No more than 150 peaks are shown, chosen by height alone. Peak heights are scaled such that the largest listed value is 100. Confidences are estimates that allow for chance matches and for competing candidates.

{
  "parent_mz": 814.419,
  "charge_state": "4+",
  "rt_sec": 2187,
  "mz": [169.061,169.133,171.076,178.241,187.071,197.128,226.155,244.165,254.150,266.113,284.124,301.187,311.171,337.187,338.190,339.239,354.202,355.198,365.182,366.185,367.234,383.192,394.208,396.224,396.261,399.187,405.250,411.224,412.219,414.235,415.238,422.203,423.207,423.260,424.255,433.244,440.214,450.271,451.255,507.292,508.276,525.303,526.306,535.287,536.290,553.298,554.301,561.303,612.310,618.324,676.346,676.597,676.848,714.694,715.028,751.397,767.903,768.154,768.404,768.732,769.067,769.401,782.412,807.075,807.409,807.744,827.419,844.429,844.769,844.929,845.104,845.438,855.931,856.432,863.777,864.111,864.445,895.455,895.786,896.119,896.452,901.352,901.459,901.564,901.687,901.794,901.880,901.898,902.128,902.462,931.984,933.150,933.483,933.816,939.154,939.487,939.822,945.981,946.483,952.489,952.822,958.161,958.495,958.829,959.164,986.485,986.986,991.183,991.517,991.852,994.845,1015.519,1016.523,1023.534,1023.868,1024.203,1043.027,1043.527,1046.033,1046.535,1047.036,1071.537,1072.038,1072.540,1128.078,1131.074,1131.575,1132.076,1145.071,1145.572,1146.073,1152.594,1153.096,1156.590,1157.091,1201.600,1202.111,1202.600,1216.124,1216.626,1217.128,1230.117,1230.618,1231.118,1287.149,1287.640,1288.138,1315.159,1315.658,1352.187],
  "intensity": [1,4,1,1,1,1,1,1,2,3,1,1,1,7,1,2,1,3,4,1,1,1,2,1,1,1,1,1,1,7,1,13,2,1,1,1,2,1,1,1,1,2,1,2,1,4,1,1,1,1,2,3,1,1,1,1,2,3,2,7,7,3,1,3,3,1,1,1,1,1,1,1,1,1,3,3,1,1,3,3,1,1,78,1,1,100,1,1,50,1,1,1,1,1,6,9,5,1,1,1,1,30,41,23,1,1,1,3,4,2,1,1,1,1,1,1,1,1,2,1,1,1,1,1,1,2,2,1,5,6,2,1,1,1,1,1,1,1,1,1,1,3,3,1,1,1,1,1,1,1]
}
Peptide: EGPVGLP(+15.99)GIDGRP(+15.99)GPIGPAGARGEP(+15.99)GNIGFP(+15.99)GPK
Probability correct: 0.30
Could also be: n/a
Peak assignments: y2 244.165 | y3 301.187 | y4 414.235 | y5 561.303 | y6 618.324 | y10 1015.519 | y17++ 827.419 | y18++ 855.931 | y22++ 1046.033 | y24++ 1152.594 | y24+++ 768.732 | y25+++ 807.075 | y27+++ 863.777 | y28+++ 901.459 | y29+++ 939.154 | y30+++ 958.161 | y31+++ 991.183 | y32+++ 1023.534 | y32++++ 767.903 | b2 187.071 | b3 284.124 | b4 383.192 | b5 440.214 | b6 553.298 | y2-H2O 226.155 | y4-H2O 396.224 | y20-NH3++ 952.489 | b2-H2O 169.061 | b3-H2O 266.113 | b4-H2O 365.182 | b5-H2O 422.203 | b6-H2O 535.287 | a4 355.198 | a5 412.219 | a6 525.303 | internal-PV-CO 169.133 | internal-P(+15.99)G 171.076 | internal-PV 197.128 | internal-GPV 254.150 | internal-GPVG 311.171 | internal-PVGL 367.234 | internal-P(+15.99)GID 399.187 | internal-P(+15.99)GIDGR 612.310 | b4-H2O isotope 366.185 | y4 isotope 415.238 | b5-H2O isotope 423.207 | a6 isotope 526.306 | b6-H2O isotope 536.290 | b6 isotope 554.301 | y32++++ isotope 768.154 | y32++++ 2nd isotope 768.404 | y24+++ isotope 769.067 | y24+++ 2nd isotope 769.401 | y25+++ isotope 807.409 | y25+++ 2nd isotope 807.744 | y18++ isotope 856.432 | y27+++ isotope 864.111 | y27+++ 2nd isotope 864.445 | y28+++ isotope 901.794 | y28+++ 2nd isotope 902.128 | y28+++ 3rd isotope 902.462 | y29+++ isotope 939.487 | y29+++ 2nd isotope 939.822 | y30+++ isotope 958.495 | y30+++ 2nd isotope 958.829 | y30+++ 3rd isotope 959.164 | y31+++ isotope 991.517 | y31+++ 2nd isotope 991.852 | y10 isotope 1016.523 | y32+++ isotope 1023.868 | y32+++ 2nd isotope 1024.203 | y22++ isotope 1046.535 | y22++ 2nd isotope 1047.036 | y24++ isotope 1153.096

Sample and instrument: Material from Homo sapiens was analysed. Sample details: material: post mortem brain cortex. The protease used was trypsin. Mass spectrometer Orbitrap Fusion Lumos, fragmentation HCD.